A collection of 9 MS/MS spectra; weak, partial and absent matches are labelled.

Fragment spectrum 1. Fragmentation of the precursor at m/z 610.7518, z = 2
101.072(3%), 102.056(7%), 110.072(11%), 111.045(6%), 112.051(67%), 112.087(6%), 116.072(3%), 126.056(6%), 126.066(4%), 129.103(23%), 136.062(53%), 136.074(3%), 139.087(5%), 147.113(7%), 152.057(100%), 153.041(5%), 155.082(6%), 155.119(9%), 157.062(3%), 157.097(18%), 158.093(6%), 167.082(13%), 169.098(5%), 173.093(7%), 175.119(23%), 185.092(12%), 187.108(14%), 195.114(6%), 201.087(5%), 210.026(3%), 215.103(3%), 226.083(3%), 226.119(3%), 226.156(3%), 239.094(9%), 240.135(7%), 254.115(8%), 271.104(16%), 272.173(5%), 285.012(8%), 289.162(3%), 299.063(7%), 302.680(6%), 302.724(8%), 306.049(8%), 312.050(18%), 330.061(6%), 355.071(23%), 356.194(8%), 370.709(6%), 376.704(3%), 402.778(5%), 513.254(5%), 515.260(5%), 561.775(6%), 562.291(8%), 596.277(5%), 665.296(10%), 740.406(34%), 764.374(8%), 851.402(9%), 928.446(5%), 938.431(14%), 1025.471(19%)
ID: PSSSVS[+79.9663]GSYGGR
Confidence: high
Matched peaks: 112.087 -> imm. R-NH3 | 136.074 -> imm. Y | 157.097 -> a2 | 158.093 -> y1-NH3 | 167.082 -> b2-H2O | 175.119 -> y1 | 185.092 -> b2 | 254.115 -> b3-H2O | 289.162 -> y3 | 596.277 -> y6 | 665.296 -> y7-H3PO4 | 764.374 -> y8-H3PO4 | 851.402 -> y9-H3PO4 | 938.431 -> y10-H3PO4 | 1025.471 -> y11-H3PO4

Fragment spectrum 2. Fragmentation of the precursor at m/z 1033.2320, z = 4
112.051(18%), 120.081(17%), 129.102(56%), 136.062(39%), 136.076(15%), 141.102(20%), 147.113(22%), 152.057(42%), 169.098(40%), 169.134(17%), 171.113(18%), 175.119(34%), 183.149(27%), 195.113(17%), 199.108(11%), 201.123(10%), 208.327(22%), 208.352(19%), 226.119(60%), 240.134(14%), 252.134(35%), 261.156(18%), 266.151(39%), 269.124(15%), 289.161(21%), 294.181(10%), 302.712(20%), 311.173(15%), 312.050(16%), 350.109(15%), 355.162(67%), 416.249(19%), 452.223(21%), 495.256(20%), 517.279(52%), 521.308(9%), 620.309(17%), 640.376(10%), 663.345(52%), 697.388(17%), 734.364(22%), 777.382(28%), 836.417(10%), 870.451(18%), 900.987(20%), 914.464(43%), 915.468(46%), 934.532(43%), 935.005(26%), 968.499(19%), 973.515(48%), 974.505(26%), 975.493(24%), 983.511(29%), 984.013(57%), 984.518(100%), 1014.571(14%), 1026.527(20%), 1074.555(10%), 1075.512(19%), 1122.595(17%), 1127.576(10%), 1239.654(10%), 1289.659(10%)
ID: KSNQNLNAGVT[+79.9663]PAADADQPQEPPAPAT[+79.9663]PITPVNPASFNK picked at isotope +2
Confidence: low
Lower-ranked matches: KSNQNLNAGVTPAADADQPQEPPAPAT[+79.9663]PIT[+79.9663]PVNPASFNK picked at isotope +2 [very low]; KSNQNLNAGVT[+79.9663]PAADADQPQEPPAPATPIT[+79.9663]PVNPASFNK picked at isotope +2 [very low]; KSNQNLNAGVT[+79.9663]PAADADQ[+0.9840]PQEPPAPAT[+79.9663]PITPVNPASFNK picked at isotope +1 [very low]
Matched peaks for the leading candidate: 120.081 -> imm. F | 129.102 -> y1-H2O | 147.113 -> y1 | 199.108 -> b2-NH3 | 261.156 -> y2 | 495.256 -> y4 | 663.345 -> y6 | 777.382 -> y7 | 870.451 -> b8 | 900.987 -> y18-H3PO4²⁺ | 973.515 -> y9 | 1026.527 -> b10 | 1074.555 -> y10

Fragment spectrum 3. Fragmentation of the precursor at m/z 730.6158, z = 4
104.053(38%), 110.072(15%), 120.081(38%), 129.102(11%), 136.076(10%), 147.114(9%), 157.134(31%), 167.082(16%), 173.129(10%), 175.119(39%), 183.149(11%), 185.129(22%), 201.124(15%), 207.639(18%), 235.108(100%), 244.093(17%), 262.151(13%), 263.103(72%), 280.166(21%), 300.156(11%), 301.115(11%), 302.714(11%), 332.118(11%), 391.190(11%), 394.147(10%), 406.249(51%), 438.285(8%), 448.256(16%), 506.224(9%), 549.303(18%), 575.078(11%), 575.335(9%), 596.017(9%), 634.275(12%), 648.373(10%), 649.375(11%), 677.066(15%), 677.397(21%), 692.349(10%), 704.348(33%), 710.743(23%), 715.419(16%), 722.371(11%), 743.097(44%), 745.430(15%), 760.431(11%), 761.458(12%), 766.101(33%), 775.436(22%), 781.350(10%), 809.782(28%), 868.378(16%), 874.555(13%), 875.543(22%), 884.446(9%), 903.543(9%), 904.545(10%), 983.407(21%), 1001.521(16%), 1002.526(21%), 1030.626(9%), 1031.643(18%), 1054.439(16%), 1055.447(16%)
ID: DFMMS[+79.9663]PTGSVISRPPLPVDANRPVVR picked at isotope +1
Confidence: low
Lower-ranked matches: DFMMSPTGS[+79.9663]VISRPPLPVDANRPVVR picked at isotope +1 [very low]; DFMMSPTGSVIS[+79.9663]RPPLPVDANRPVVR picked at isotope +1 [very low]; DFMMSPT[+79.9663]GSVISRPPLPVDANRPVVR picked at isotope +1 [very low]
Matched peaks for the leading candidate: 104.053 -> imm. M | 120.081 -> imm. F | 175.119 -> y1 | 235.108 -> a2 | 263.103 -> b2 | 301.115 -> DAN internal | 394.147 -> b3 | 406.249 -> y7²⁺ | 596.017 -> y16³⁺ | 677.066 -> y19³⁺ | 677.397 -> y19³⁺ isotope | 710.743 -> y20³⁺ | 715.419 -> y13²⁺ | 743.097 -> y21³⁺

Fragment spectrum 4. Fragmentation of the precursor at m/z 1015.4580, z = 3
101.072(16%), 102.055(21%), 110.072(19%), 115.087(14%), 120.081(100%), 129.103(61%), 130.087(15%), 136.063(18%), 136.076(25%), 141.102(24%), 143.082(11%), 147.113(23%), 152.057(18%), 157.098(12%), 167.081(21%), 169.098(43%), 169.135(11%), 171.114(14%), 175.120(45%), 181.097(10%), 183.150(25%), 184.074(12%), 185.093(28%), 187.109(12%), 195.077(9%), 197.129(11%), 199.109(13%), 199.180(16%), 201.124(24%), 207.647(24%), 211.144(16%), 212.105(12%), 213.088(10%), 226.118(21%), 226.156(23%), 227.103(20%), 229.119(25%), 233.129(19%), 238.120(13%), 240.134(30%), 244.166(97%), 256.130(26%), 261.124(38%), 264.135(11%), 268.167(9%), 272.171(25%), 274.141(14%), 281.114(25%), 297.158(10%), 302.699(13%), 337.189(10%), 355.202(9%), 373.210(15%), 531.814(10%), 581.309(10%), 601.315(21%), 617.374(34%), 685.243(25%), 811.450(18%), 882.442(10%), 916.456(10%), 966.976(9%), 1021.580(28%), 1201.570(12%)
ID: TTAVVEPPEMDDPEVEYDS[+79.9663]EIPYIPK picked at isotope +1
Confidence: low
Lower-ranked matches: TTAVVEPPEMDDPEVEY[+79.9663]DSEIPYIPK picked at isotope +1 [very low]
Matched peaks for the leading candidate: 102.055 -> imm. E | 129.103 -> y1-H2O | 130.087 -> y1-NH3 | 136.076 -> imm. Y | 147.113 -> y1 | 185.093 -> b2-H2O | 226.156 -> y2-H2O | 244.166 -> y2 | 256.130 -> b3-H2O | 274.141 -> b3 | 355.202 -> b4-H2O | 373.210 -> b4 | 601.315 -> b6 | 617.374 -> y5

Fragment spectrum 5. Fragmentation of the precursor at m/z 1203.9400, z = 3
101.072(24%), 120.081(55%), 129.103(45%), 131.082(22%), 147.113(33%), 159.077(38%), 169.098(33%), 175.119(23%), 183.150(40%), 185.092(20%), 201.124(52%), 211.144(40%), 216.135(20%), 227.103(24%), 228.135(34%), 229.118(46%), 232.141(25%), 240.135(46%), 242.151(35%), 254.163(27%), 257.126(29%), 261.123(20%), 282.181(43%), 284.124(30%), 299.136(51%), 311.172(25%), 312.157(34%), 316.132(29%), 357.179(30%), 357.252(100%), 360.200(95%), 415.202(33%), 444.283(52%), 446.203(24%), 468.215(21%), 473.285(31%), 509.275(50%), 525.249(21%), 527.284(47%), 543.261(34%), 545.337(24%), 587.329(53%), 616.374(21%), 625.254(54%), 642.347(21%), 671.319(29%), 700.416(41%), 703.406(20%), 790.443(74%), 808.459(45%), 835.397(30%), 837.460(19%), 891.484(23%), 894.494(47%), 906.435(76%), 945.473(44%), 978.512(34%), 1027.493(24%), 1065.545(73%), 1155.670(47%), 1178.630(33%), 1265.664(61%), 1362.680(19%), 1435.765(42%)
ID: KSS[+79.9663]LEPLAPSMVQQLQDLQGLSLSSTSSATSPLK picked at isotope +1
Confidence: low
Lower-ranked matches: KS[+79.9663]SLEPLAPSMVQQLQDLQGLSLSSTSSATSPLK picked at isotope +1 [very low]; KSS[+79.9663]LEPLAPSMVQ[+0.9840]QLQDLQGLSLSSTSSATSPLK [very low]; KSS[+79.9663]LEPLAPSMVQQ[+0.9840]LQDLQGLSLSSTSSATSPLK [very low]
Matched peaks for the leading candidate: 101.072 -> imm. Q | 129.103 -> y1-H2O | 147.113 -> y1 | 216.135 -> b2 | 282.181 -> PLA internal | 316.132 -> PSM internal | 357.179 -> LQD internal | 357.252 -> y3 | 415.202 -> PSMV internal | 444.283 -> y4 | 527.284 -> b5-H3PO4 | 543.261 -> PSMVQ internal | 545.337 -> y5 | 616.374 -> y6 | 625.254 -> b5 | 671.319 -> PSMVQQ internal | 703.406 -> y7 | 790.443 -> y8 | 808.459 -> b8-H3PO4 | 835.397 -> b7 | 891.484 -> y9 | 906.435 -> b8 | 978.512 -> y10 | 1065.545 -> y11 | 1178.630 -> y12 | 1265.664 -> y13 | 1435.765 -> y15

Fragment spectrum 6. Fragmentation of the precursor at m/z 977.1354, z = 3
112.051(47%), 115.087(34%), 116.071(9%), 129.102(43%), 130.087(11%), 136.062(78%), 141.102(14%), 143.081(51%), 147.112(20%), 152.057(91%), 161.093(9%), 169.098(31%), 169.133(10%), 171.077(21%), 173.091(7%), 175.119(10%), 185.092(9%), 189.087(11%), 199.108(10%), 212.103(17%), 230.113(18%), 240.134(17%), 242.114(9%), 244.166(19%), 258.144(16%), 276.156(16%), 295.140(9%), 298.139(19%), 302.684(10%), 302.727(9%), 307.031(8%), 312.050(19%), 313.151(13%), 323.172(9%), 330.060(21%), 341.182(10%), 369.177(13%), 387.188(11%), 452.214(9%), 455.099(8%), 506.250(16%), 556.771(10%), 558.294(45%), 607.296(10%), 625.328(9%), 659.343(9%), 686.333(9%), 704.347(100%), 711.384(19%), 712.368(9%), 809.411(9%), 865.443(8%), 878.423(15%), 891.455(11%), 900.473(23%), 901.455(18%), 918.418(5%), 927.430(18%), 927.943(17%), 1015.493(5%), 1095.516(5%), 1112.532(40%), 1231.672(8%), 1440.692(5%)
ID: KRDELS[+79.9663]PTPAATPAEATPNGNATPANEK picked at isotope +1
Confidence: low
Lower-ranked matches: KRDELSPTPAAT[+79.9663]PAEATPNGNATPANEK picked at isotope +1 [very low]; KRDELSPT[+79.9663]PAATPAEATPNGNATPANEK picked at isotope +1 [very low]
Matched peaks for the leading candidate: 129.102 -> y1-H2O | 130.087 -> y1-NH3 | 147.112 -> y1 | 240.134 -> PAA internal | 258.144 -> y2-H2O | 276.156 -> y2 | 295.140 -> TPN-H2O internal | 298.139 -> PAE internal | 313.151 -> TPN internal | 341.182 -> TPAA internal | 369.177 -> PAEA internal | 556.771 -> y11²⁺ | 558.294 -> y5 | 607.296 -> y12²⁺ | 625.328 -> b5-NH3 | 659.343 -> y6 | 711.384 -> b6-H3PO4 | 712.368 -> y7-H2O | 809.411 -> b16-H3PO4²⁺ | 901.455 -> y9 | 1015.493 -> y10 | 1095.516 -> y11-NH3 | 1112.532 -> y11

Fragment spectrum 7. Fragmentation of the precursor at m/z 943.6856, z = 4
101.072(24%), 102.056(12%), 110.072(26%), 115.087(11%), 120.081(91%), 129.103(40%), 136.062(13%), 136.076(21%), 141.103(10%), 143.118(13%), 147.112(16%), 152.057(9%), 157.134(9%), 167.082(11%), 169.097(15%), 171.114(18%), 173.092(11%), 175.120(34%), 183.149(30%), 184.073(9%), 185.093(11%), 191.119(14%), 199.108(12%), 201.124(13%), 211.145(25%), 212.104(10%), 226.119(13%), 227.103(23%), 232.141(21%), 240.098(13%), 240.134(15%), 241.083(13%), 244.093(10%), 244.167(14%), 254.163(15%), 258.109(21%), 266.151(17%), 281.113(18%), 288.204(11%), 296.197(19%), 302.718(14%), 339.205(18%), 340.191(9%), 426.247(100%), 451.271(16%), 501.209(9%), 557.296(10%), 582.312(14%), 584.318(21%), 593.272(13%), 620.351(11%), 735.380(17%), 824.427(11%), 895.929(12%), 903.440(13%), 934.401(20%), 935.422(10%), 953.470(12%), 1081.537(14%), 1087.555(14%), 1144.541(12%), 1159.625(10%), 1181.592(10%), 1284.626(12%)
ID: AFGYNKEDEPPALDSQQDLPIQEPSS[+79.9663]VDQFLGR picked at isotope +1
Confidence: very low
Lower-ranked matches: AFGYNKEDEPPALDSQQDLPIQEPS[+79.9663]SVDQFLGR picked at isotope +1 [very low]
Matched peaks for the leading candidate: 101.072 -> imm. Q | 102.056 -> imm. E | 120.081 -> imm. F | 136.076 -> imm. Y | 175.120 -> y1 | 191.119 -> a2 | 232.141 -> y2 | 266.151 -> PPA internal | 339.205 -> PIQ internal | 593.272 -> y10²⁺ | 620.351 -> y5 | 735.380 -> y6 | 1087.555 -> y10-H3PO4

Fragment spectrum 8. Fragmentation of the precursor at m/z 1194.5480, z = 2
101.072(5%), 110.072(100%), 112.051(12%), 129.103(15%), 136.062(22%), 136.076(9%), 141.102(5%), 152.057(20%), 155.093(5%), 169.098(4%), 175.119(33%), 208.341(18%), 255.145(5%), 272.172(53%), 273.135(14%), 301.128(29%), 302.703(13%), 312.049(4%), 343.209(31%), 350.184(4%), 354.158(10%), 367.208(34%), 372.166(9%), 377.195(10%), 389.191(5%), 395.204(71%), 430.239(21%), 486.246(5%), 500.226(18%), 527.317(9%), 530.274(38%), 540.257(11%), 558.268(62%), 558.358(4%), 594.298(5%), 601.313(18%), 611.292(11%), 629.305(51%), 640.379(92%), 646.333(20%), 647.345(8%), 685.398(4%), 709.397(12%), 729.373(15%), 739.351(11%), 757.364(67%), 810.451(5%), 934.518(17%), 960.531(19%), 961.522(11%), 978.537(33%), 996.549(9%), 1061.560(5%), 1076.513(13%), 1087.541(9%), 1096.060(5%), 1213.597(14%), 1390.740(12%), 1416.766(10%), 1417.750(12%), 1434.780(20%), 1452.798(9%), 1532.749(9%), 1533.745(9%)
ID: TGVHYAQPYLT[+79.9663]PATS[+79.9663]PLSAPR picked at isotope +1
Confidence: high
Matched peaks: 101.072 -> imm. Q | 110.072 -> imm. H | 136.076 -> imm. Y | 141.102 -> PA-CO internal | 169.098 -> PA internal | 175.119 -> y1 | 255.145 -> y2-NH3 | 272.172 -> y2 | 273.135 -> HY-CO internal | 301.128 -> HY internal | 343.209 -> y3 | 367.208 -> a4 | 372.166 -> HYA internal | 377.195 -> b4-H2O | 395.204 -> b4 | 430.239 -> y4 | 500.226 -> HYAQ internal | 530.274 -> a5 | 540.257 -> b5-H2O | 558.268 -> b5 | 601.313 -> a6 | 611.292 -> b6-H2O | 629.305 -> b6 | 640.379 -> y6 | 709.397 -> y7-H3PO4 | 729.373 -> a7 | 739.351 -> b7-H2O | 757.364 -> b7 | 810.451 -> y8-H3PO4 | 978.537 -> y10-H3PO4 | 1076.513 -> y10 | 1213.597 -> b11-H3PO4 | 1532.749 -> y14-H3PO4 | 1533.745 -> y14-H3PO4 isotope

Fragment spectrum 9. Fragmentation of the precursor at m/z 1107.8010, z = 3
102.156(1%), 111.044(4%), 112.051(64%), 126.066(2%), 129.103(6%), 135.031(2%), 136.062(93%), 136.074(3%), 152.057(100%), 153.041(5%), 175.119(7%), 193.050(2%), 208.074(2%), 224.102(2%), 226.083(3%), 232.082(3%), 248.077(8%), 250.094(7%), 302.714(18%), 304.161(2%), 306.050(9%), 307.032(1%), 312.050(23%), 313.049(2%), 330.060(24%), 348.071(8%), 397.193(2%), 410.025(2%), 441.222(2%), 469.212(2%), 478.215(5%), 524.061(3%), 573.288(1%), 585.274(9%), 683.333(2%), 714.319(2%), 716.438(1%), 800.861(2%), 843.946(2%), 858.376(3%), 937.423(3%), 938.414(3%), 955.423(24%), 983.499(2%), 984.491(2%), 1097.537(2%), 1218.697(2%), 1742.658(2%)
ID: KAGGGGS[+79.9663]VSGSGVGGPGSAAGGGDGGGSNEPGSEGSHER picked at isotope +1
Confidence: very low
Lower-ranked matches: KAGGGGSVS[+79.9663]GSGVGGPGSAAGGGDGGGSNEPGSEGSHER picked at isotope +1 [very low]; KAGGGGSVSGS[+79.9663]GVGGPGSAAGGGDGGGSNEPGSEGSHER picked at isotope +1 [very low]; KAGGGGSVSGSGVGGPGSAAGGGDGGGS[+79.9663]NEPGSEGSHER picked at isotope +1 [very low]
Matched peaks for the leading candidate: 175.119 -> y1 | 304.161 -> y2 | 441.222 -> y3 | 469.212 -> y9-H2O²⁺ | 478.215 -> y9²⁺ | 585.274 -> y5 | 714.319 -> y6 | 858.376 -> y8 | 955.423 -> y9 | 983.499 -> b13-H3PO4 | 1097.537 -> b15-H3PO4

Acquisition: The sample under study is from Neurospora crassa. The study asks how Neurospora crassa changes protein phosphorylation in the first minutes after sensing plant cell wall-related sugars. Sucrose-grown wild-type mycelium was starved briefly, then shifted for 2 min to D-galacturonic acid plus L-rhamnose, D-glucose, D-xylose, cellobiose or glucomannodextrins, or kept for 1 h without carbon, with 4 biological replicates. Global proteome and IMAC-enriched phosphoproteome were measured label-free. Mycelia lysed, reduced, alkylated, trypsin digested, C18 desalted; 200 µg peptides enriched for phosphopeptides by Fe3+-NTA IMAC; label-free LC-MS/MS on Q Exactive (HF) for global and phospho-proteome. Proteins were digested with trypsin.